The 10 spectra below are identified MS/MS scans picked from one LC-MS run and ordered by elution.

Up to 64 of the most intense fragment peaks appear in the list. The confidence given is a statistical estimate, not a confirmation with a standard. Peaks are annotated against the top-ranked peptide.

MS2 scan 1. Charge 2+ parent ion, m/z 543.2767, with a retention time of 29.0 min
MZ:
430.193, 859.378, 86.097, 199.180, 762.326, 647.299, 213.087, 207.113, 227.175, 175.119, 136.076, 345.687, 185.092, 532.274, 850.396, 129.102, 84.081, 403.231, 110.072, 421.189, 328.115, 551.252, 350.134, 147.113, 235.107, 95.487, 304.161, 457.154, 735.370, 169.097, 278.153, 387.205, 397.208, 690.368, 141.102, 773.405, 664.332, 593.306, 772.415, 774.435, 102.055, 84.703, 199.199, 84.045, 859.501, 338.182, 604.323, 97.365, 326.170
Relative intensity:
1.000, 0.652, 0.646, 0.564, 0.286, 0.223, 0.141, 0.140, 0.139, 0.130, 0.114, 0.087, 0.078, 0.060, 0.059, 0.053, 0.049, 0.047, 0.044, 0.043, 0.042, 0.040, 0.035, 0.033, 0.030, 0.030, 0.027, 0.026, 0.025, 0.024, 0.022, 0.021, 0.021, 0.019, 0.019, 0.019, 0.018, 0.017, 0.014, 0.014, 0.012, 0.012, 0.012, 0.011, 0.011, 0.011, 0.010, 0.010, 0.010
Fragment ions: 175.119 y1 +R | 304.161 y2 +E | 403.231 y3 +V | 532.274 y4 +E | 647.299 y5 +D | 762.326 y6 +D | 859.378 y7 +P | 430.193 y7^2 | 227.175 b2 +LL | 421.189 y7-18^2 | 199.180 a2 | 185.092 int(PD-28) | 213.087 int(PD) | 326.170 int(LPD) | 328.115 int(PDD) | 457.154 int(PDDE) | 84.045 imm E-18 | 86.097 imm L/I | 102.055 imm E
Interpretation: LLPDDEVER [0.99]
Likely interfering peptide: AYDAISGEMK, charge 2, m/z 542.75; its peaks: 147.113 y1 | 235.107 b2 | 278.153 y2 | 350.134 b3 | 551.252 y5 | 664.332 y6 | 735.370 y7 | 850.396 y8

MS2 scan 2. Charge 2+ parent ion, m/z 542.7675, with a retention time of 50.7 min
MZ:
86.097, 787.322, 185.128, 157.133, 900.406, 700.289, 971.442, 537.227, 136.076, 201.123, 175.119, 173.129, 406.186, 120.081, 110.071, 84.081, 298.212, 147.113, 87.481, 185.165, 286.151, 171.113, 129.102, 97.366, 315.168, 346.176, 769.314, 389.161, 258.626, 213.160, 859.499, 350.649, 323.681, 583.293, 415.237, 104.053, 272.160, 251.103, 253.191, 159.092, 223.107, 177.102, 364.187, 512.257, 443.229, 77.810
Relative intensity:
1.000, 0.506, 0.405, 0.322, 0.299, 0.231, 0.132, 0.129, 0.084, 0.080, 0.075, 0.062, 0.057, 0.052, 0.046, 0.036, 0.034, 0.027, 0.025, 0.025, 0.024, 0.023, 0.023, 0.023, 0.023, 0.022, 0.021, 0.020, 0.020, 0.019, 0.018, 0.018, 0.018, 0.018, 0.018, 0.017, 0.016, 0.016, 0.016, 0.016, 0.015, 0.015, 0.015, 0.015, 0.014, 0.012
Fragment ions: 175.119 y1 +R | 406.186 y3 +CQ | 537.227 y4 +M | 700.289 y5 +Y | 350.649 y5^2 | 787.322 y6 +S | 900.406 y7 +L | 971.442 y8 +A | 185.128 b2 +LA | 298.212 b3 +L | 286.151 y2-17 | 389.161 y3-17 | 769.314 y6-18 | 157.133 a2 | 173.129 int(LS-28) | 201.123 int(LS) | 223.107 int(SY-28) | 251.103 int(SY) | 272.160 int(ALS) | 346.176 int(LSY-18) | 364.187 int(LSY) | 86.097 imm L/I | 104.053 imm M | 136.076 imm Y
Interpretation: LALSYMCQR [0.90]

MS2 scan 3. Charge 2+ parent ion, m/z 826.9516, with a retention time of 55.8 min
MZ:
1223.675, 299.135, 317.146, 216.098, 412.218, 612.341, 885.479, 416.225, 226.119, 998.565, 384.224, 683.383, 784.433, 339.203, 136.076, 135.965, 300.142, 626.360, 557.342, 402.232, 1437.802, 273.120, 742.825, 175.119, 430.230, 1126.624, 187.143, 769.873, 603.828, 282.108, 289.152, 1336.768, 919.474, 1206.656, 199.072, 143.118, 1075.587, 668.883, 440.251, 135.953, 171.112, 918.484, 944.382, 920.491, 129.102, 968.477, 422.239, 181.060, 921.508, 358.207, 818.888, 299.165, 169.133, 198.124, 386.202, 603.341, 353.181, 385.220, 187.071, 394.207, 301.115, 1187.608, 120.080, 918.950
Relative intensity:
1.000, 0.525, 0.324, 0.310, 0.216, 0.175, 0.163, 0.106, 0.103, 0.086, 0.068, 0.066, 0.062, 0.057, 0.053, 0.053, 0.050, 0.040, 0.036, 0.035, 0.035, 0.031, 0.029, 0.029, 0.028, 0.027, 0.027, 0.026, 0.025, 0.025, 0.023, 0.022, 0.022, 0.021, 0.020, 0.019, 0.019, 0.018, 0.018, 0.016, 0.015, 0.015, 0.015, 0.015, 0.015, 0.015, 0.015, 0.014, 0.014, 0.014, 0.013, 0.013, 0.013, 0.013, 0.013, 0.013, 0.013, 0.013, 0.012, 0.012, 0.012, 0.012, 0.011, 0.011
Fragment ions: 175.119 y1 +R | 416.225 y4 +PGS | 626.360 y6 +PL | 683.383 y7 +G | 784.433 y8 +T | 885.479 y9 +T | 998.565 y10 +I | 1126.624 y11 +Q | 1223.675 y12 +P | 612.341 y12^2 | 1336.768 y13 +I | 668.883 y13^2 | 1437.802 y14 +T | 216.098 b2 +SQ | 317.146 b3 +T | 430.230 b4 +I | 1206.656 y12-17 | 603.341 y12-18^2 | 603.828 y12-17^2 | 199.072 b2-17 | 299.135 b3-18 | 412.218 b4-18 | 289.152 a3 | 402.232 a4 | 198.124 int(PQ-28) | 226.119 int(PQ) | 339.203 int(IPQ) | 440.251 int(QTIP)
Interpretation: SQTIPQITTGPLPGSR [0.99]

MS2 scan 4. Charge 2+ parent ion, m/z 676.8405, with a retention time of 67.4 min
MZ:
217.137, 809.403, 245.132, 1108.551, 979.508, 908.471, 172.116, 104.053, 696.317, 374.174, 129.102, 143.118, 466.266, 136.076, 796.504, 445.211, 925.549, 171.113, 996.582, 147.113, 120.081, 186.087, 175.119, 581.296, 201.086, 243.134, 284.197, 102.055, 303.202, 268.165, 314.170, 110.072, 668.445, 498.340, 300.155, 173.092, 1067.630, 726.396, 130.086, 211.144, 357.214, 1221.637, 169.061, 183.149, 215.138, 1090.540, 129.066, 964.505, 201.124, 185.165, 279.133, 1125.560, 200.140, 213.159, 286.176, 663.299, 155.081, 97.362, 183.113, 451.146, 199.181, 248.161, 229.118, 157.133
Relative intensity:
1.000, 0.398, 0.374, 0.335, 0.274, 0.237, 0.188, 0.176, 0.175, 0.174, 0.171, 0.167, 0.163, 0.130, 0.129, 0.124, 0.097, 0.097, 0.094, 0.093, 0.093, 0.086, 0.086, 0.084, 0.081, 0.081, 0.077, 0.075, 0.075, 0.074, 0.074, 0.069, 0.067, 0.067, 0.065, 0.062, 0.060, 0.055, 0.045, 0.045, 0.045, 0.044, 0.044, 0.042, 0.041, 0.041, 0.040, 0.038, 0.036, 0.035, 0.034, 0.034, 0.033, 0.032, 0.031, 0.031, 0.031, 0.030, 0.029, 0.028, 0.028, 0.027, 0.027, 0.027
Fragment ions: 147.113 y1 +K | 303.202 y3 +GV | 466.266 y4 +Y | 581.296 y5 +D | 696.317 y6 +D | 809.403 y7 +L | 908.471 y8 +V | 979.508 y9 +A | 1108.551 y10 +E | 1221.637 y11 +L | 245.132 b2 +ML | 374.174 b3 +E | 445.211 b4 +A | 129.102 y1-18 | 130.086 y1-17 | 286.176 y3-17 | 1090.540 y10-18 | 217.137 a2 | 143.118 int(AV-28) | 171.113 int(AV) | 173.092 int(EA-28) | 185.165 int(VL-28) | 201.086 int(EA) | 201.124 int(LD-28) | 213.159 int(VL) | 215.138 int(LE-28) | 229.118 int(LD) | 243.134 int(LE) | 284.197 int(AVL) | 300.155 int(EAV) | 314.170 int(LEA) | 451.146 int(DDYG) | 102.055 imm E | 104.053 imm M | 136.076 imm Y
Interpretation: MLEAVLDDYGVK [0.99]

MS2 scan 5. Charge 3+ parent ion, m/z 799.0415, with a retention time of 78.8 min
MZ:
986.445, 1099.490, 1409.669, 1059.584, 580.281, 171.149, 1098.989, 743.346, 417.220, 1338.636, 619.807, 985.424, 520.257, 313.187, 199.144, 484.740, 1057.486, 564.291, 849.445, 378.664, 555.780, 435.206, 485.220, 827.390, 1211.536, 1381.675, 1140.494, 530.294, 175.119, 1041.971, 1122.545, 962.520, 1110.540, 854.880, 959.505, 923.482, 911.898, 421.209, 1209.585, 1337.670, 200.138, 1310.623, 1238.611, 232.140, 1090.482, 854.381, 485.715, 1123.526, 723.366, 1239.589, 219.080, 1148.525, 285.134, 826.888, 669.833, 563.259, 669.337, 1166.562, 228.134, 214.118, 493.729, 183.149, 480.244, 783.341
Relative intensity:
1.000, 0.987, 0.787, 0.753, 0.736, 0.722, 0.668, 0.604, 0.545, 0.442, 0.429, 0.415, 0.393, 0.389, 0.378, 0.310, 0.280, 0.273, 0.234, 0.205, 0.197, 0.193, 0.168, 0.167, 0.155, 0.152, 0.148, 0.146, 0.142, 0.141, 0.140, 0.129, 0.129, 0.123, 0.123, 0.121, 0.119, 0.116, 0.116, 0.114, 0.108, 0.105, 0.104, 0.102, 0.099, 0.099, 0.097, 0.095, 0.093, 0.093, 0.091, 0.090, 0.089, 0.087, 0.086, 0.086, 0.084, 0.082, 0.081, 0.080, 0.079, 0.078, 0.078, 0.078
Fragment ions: 175.119 y1 +R | 232.140 y2 +G | 417.220 y4 +GQ | 580.281 y5 +Y | 743.346 y6 +Y | 986.445 y8 +WG | 493.729 y8^2 | 1057.486 y9 +A | 854.381 y14^2 | 911.898 y15^2 +D | 985.424 y16^2 +F | 1041.971 y17^2 +L | 1098.989 y18^2 +N | 1148.525 y19^2 +V | 199.144 b2 +VV | 313.187 b3 +N | 959.505 b8 | 480.244 b8^2 | 1122.545 b9 +Y | 1209.585 b10 +S | 1338.636 b11 +E | 1409.669 b12 +A | 826.888 b14^2 +WG | 563.259 y5-17 | 783.341 y7-17 | 485.220 y8-17^2 | 1090.482 y18-17^2 | 171.149 a2 | 1381.675 a12 | 200.138 int(NL-28) | 214.118 int(VN) | 228.134 int(NL) | 827.390 b14^2 13C | 854.880 y14^2 13C | 1099.490 y18^2 13C
Interpretation: VVNLFDRDYSEAWGYYGQGR [0.99]
Likely interfering peptide: HFYGGHGIVAAQVPLGAGLAFADK, charge 3, m/z 799.42; its peaks: 285.134 b2 | 849.445 y9 | 1059.584 y11 | 1110.540 b11 | 1238.611 b12 | 1337.670 b13

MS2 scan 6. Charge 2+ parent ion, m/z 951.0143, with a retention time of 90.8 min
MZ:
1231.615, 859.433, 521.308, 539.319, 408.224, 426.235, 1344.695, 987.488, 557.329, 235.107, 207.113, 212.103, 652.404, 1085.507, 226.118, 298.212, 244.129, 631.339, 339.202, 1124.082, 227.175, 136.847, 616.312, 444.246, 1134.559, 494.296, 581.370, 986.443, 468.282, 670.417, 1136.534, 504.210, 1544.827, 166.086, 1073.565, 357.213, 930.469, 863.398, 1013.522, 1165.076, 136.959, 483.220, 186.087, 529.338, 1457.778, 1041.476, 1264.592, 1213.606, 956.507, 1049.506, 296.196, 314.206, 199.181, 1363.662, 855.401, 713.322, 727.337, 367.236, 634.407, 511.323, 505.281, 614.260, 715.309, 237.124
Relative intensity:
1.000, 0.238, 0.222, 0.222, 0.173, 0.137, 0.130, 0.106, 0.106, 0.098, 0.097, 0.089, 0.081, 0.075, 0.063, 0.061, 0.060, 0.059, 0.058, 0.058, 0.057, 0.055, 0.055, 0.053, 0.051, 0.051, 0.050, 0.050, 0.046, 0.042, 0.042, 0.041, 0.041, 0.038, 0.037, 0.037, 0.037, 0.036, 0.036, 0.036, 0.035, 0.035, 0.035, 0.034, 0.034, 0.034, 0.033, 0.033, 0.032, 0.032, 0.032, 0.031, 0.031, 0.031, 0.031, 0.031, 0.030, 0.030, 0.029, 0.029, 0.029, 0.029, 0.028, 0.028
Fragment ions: 505.281 y4 | 859.433 y7 +PQE | 930.469 y8 +A | 987.488 y9 +G | 1134.559 y10 +F | 1231.615 y11 +P | 616.312 y11^2 | 1344.695 y12 +L | 1457.778 y13 +L | 1544.827 y14 +S | 244.129 b3 +AAT | 357.213 b4 +L | 444.246 b5 +S | 557.329 b6 +L | 670.417 b7 +L | 1213.606 y11-18 | 226.118 b3-18 | 339.202 b4-18 | 426.235 b5-18 | 539.319 b6-18 | 652.404 b7-18 | 199.181 int(LL-28) | 227.175 int(LL) | 296.196 int(LSL-18) | 314.206 int(LSL) | 483.220 int(PQEQ) | 614.260 int(PQEQM)
Interpretation: AATLSLLPFGAPQEQMVK [0.99]

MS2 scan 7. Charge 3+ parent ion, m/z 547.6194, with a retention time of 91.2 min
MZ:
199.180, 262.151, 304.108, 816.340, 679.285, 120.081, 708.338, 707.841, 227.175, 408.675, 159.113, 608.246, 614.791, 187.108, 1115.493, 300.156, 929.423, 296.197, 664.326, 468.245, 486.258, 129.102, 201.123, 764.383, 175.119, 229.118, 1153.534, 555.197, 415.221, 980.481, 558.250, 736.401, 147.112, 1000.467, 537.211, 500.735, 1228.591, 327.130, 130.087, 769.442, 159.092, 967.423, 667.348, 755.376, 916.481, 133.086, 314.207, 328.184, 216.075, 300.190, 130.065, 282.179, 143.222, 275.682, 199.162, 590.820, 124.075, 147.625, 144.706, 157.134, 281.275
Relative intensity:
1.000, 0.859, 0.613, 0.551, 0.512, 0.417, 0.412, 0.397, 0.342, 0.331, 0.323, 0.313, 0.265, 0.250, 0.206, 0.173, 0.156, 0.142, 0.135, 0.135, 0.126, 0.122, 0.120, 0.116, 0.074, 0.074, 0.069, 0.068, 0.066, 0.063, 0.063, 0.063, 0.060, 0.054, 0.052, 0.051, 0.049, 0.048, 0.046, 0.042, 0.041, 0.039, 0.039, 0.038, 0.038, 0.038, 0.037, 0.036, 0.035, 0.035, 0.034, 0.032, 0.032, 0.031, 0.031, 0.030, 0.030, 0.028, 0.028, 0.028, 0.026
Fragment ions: 175.119 y1 +R | 262.151 y2 +S | 537.211 y5 +CGD | 608.246 y6 +A | 679.285 y7 +A | 816.340 y8 +H | 408.675 y8^2 | 929.423 y9 +I | 1000.467 y10 +A | 500.735 y10^2 | 1115.493 y11 +D | 558.250 y11^2 | 1228.591 y12 +L | 614.791 y12^2 | 664.326 y13^2 +V | 707.841 y14^2 +S | 764.383 y15^2 +L | 227.175 b2 +IL | 314.207 b3 +S | 755.376 y15-18^2 | 296.197 b3-18 | 199.180 a2 | 159.113 int(SV-28) | 187.108 int(SV) | 201.123 int(LS) | 229.118 int(LD) | 282.179 int(LSV-18) | 300.156 int(LDA) | 300.190 int(LSV) | 415.221 int(SVLD) | 708.338 y14^2 13C
Interpretation: ILSVLDAIHAACGDSR [0.90]

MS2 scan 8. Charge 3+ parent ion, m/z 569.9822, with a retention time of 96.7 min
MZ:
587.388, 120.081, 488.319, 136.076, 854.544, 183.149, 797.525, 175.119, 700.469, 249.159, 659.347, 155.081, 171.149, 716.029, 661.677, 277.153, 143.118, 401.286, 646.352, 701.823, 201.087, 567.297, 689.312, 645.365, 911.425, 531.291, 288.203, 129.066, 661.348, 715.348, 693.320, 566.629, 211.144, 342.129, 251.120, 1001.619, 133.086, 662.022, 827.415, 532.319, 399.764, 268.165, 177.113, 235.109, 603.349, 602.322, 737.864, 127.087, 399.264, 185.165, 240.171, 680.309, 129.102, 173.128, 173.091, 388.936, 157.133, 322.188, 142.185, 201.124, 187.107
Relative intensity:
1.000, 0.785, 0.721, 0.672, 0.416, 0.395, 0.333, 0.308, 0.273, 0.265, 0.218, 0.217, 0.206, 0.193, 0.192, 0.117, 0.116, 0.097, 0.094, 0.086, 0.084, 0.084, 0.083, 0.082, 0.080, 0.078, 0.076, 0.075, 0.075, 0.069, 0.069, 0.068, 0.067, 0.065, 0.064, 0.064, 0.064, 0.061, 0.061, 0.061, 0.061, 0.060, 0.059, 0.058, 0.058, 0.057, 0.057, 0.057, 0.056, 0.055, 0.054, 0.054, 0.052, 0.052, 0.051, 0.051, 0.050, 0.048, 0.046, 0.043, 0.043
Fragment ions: 175.119 y1 +R | 288.203 y2 +I | 401.286 y3 +I | 488.319 y4 +S | 587.388 y5 +V | 700.469 y6 +I | 797.525 y7 +P | 399.264 y7^2 | 854.544 y8 +G | 1001.619 y9 +F | 277.153 b2 +IY | 911.425 b8 | 689.312 b6-18 | 249.159 a2 | 127.087 int(GP-28) | 155.081 int(GP) | 173.091 int(AE-28) | 173.128 int(SI-28) | 183.149 int(PI-28) | 187.107 int(VS) | 201.087 int(AE) | 201.124 int(SI) | 211.144 int(PI) | 235.109 int(YA) | 268.165 int(GPI) | 120.081 imm F | 136.076 imm Y
Interpretation: IYAEETFGPIVSIIR [0.99]

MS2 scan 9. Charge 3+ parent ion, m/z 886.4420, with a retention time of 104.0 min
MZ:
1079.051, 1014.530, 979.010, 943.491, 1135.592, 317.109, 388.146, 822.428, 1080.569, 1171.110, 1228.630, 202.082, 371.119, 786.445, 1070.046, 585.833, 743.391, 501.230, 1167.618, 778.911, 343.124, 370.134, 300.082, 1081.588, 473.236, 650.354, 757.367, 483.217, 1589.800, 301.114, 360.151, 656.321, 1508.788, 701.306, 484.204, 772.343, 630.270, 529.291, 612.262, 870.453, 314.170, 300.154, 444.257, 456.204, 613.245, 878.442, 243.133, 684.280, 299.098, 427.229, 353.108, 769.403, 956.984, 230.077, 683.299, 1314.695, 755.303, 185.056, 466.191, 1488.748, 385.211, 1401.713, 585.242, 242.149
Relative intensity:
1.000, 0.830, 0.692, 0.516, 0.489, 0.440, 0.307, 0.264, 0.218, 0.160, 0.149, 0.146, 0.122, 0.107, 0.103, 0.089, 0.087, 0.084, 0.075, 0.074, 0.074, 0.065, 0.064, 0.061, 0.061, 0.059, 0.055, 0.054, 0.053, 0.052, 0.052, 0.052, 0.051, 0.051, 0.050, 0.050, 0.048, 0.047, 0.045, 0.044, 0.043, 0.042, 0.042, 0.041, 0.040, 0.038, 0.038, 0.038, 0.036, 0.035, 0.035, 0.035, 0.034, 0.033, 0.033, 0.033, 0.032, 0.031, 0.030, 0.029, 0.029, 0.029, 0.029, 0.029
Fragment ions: 444.257 y4 | 786.445 y7 +QIT | 529.291 y9^2 +RD | 585.833 y10^2 +I | 650.354 y11^2 +E | 743.391 y12^2 +W | 778.911 y13^2 +A | 822.428 y14^2 +S | 943.491 y16^2 +IE | 979.010 y17^2 +A | 1014.530 y18^2 +A | 1079.051 y19^2 +E | 1135.592 y20^2 +L | 1171.110 y21^2 +A | 1228.630 y22^2 +D | 202.082 b2 +SN | 317.109 b3 +D | 388.146 b4 +A | 501.230 b5 +L | 630.270 b6 +E | 701.306 b7 +A | 772.343 b8 +A | 427.229 y4-17 | 385.211 y7-17^2 | 878.442 y15-17^2 | 1070.046 y19-18^2 | 185.056 b2-17 | 299.098 b3-18 | 300.082 b3-17 | 370.134 b4-18 | 371.119 b4-17 | 483.217 b5-18 | 484.204 b5-17 | 612.262 b6-18 | 613.245 b6-17 | 683.299 b7-18 | 684.280 b7-17 | 360.151 a4 | 473.236 a5 | 230.077 int(ND) | 243.133 int(LE) | 300.154 int(DAL) | 301.114 int(NDA) | 314.170 int(ALE)
Interpretation: SNDALEAAIESAWEIRDQITPATR [0.99]
Likely interfering peptide: LGAEADVIVSITSSFSPLLMNEHVK, charge 3, m/z 886.47; its peaks: 242.149 b3 | 656.321 b7 | 757.367 y6 | 870.453 y7 | 1167.618 y10 | 1314.695 y11 | 1401.713 y12 | 1488.748 y13 | 1589.800 y14

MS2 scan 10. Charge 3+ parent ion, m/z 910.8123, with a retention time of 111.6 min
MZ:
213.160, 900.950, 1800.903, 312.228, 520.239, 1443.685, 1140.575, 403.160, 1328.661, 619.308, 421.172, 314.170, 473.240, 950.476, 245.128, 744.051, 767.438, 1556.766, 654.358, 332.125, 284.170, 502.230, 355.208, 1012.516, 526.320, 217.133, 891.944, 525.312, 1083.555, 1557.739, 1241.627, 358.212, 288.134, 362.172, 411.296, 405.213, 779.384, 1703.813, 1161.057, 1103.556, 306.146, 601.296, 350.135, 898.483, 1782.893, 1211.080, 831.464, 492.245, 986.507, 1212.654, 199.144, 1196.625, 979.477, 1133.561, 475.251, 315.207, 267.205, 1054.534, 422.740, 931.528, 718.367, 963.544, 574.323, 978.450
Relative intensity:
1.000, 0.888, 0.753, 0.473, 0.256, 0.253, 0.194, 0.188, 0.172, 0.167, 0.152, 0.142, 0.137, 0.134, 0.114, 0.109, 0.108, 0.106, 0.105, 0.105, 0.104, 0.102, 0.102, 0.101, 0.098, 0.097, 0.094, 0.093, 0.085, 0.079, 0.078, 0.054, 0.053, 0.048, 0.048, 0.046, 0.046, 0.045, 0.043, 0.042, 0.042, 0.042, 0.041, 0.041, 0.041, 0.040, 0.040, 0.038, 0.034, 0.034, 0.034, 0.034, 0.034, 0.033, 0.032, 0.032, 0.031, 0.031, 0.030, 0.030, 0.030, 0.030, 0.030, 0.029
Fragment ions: 284.170 y2 +HK | 355.208 y3 +A | 525.312 y5 +GL | 654.358 y6 +E | 767.438 y7 +I | 898.483 y8 +M | 1012.516 y9 +N | 1083.555 y10 +A | 1140.575 y11 +G | 1241.627 y12 +T | 1328.661 y13 +S | 1443.685 y14 +D | 1556.766 y15 +L | 1703.813 y16 +F | 1800.903 y17 +P | 900.950 y17^2 | 950.476 y18^2 +V | 213.160 b2 +VL | 312.228 b3 +V | 411.296 b4 +V | 526.320 b5 +D | 831.464 b8 +FSA | 1782.893 y17-18 | 891.944 y17-18^2 | 199.144 int(VV) | 217.133 int(PF-28) | 245.128 int(PF) | 288.134 int(FSA-18) | 306.146 int(FSA) | 314.170 int(VVD) | 332.125 int(DFS-18) | 350.135 int(DFS) | 358.212 int(PFL) | 362.172 int(VDF) | 405.213 int(FSAV) | 421.172 int(DFSA) | 473.240 int(PFLD)
Interpretation: VLVVDFSAVPFLDSTGANMIEGLAHK [0.99]

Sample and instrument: Material from Paracoccus denitrificans SD1 was analysed. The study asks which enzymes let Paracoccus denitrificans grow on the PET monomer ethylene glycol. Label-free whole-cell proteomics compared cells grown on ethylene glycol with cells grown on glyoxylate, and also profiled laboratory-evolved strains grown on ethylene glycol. The sample was digested using trypsin. Mass spectrometer Orbitrap Exploris 480, fragmentation HCD.